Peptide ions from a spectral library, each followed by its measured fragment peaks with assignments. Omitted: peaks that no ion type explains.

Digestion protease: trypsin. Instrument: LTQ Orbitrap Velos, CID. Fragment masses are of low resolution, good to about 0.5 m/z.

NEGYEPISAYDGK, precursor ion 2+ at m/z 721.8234
225.99: 4 [b2-H2O]
244.00: 11 [b2]
300.96: 11 [b3]
436.20: 8 [a4]
464.17: 9 [b4]
482.29: 6 [y4]
553.21: 6 [y5]
575.24: 5 [b5-H2O]
576.16: 9 [b5-NH3]
593.18: 23 [b5]
640.26: 17 [y6]
641.27: 5 [y6 iso1]
713.01: 9 [parent-H2O^2+]
786.33: 4 [b7-NH3]
803.35: 5 [b7]
850.37: 100 [y8]
851.37: 29 [y8 iso1]
979.42: 50 [y9]
980.47: 19 [y9 iso1]
1142.50: 10 [y10]
1143.44: 5 [y10 iso1]
1199.47: 40 [y11]
1200.45: 19 [y11 iso1]
Confidence in the match: firm, 99%

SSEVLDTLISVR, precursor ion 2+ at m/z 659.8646
361.15: 56 [y3]
403.12: 17 [b4]
474.25: 67 [y4]
516.25: 17 [b5]
572.99: 18 [y10^2+]
587.32: 19 [y5]
616.41: 20 [y11^2+]
650.51: 100 [parent-H2O^2+]
688.40: 22 [y6]
803.41: 62 [y7]
804.34: 12 [y7 iso1]
827.37: 19 [b8-H2O]
845.48: 30 [b8]
846.41: 18 [b8 iso1]
916.53: 62 [y8]
917.50: 13 [y8 iso1]
958.53: 35 [b9]
1015.52: 12 [y9]
Confidence in the match: firm, 99%

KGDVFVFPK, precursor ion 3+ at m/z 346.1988
120.04: 44 [imm F]
196.11: 8 [y3^2+]
244.12: 11 [y2]
245.66: 31 [y4^2+]
274.15: 25 [b5^2+]
301.11: 3 [b3]
319.25: 18 [y5^2+]
323.67: 44 [b6^2+]
391.23: 77 [y3]
392.21: 9 [y3 iso1]
397.30: 5 [b7^2+]
400.18: 91 [b4]
401.17: 10 [b4 iso1]
490.26: 100 [y4]
491.29: 17 [y4 iso1]
547.26: 64 [b5]
548.24: 11 [b5 iso1]
646.30: 9 [b6]
647.35: 2 [b6 iso1]
Confidence in the match: firm, 99%

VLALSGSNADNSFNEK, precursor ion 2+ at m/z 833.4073
284.04: 15 [b3]
369.14: 10 [a4]
390.10: 14 [y3]
397.28: 10 [b4]
466.17: 8 [b5-H2O]
484.23: 9 [b5]
537.19: 17 [y4]
541.32: 6 [b6]
624.21: 28 [y5]
628.35: 5 [b7]
635.18: 12 [y12^2+]
682.68: 12 [y13-H2O^2+]
691.83: 43 [y13^2+]
718.46: 42 [y14-H2O^2+]
724.40: 6 [b8-H2O]
727.37: 50 [y14^2+]
738.30: 25 [y6]
742.24: 10 [b8]
783.82: 5 [y15^2+]
795.34: 8 [b9-H2O]
813.39: 21 [b9]
814.57: 10 [b9 iso1]
853.31: 45 [y7]
854.25: 8 [y7 iso1]
924.31: 40 [y8]
925.23: 10 [y8 iso1]
928.42: 12 [b10]
1038.35: 42 [y9]
1039.37: 6 [y9 iso1]
1042.56: 10 [b11]
1125.38: 37 [y10]
1126.43: 6 [y10 iso1]
1129.47: 8 [b12]
1164.40: 8 [y11-H2O]
1165.47: 14 [y11-NH3]
1182.39: 89 [y11]
1183.40: 21 [y11 iso1]
1251.44: 16 [y12-H2O]
1252.40: 18 [y12-NH3]
1258.57: 6 [b13-H2O]
1269.45: 100 [y12]
1270.45: 27 [y12 iso1]
1276.57: 8 [b13]
1382.52: 16 [y13]
1383.61: 6 [y13 iso1]
1390.52: 7 [b14]
1453.64: 15 [y14]
1519.53: 8 [b15]
Confidence in the match: firm, 99%